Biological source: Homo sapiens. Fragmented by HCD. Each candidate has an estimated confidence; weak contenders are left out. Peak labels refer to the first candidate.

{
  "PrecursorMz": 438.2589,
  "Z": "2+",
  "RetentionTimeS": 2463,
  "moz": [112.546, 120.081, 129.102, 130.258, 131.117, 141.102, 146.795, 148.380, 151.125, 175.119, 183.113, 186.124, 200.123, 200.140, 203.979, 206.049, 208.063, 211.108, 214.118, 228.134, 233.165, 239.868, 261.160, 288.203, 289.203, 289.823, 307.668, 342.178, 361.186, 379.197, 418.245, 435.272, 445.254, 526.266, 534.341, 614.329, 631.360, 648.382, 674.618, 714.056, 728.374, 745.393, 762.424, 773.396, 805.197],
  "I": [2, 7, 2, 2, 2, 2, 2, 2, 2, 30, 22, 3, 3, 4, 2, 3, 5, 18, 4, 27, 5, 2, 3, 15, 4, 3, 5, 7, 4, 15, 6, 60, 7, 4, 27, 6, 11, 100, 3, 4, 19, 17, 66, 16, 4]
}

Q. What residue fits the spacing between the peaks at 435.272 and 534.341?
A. A gap of 99.069 fits valine (V), residue mass 99.068.

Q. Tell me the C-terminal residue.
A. It is arginine (R).

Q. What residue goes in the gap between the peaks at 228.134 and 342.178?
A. The interval measures 114.044 and matches asparagine (N), residue mass 114.043.

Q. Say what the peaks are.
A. 175.119 y1 +R; 288.203 y2 +L; 435.272 y3 +F; 534.341 y4 +V; 648.382 y5 +N; 762.424 y6 +N; 228.134 b2 +LN; 342.178 b3 +N; 418.245 y3-NH3; 631.360 y5-NH3; 745.393 y6-NH3; 211.108 b2-NH3; 200.140 a2; 186.124 int. NV-CO; 214.118 int. NV; 233.165 int. FL-CO; 261.160 int. FL; 361.186 int. NVF; 120.081 immonium F

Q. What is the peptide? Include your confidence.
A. LNNVFLR
Assignment confidence: secure, 99%

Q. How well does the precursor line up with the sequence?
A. From the calculated m/z, 438.2585, an error of +0.9 ppm follows.

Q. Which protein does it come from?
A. TOM1-like protein 2 (TOM1L2, Q6ZVM7), residues 295 to 301; number of other genes with the same peptide: 1.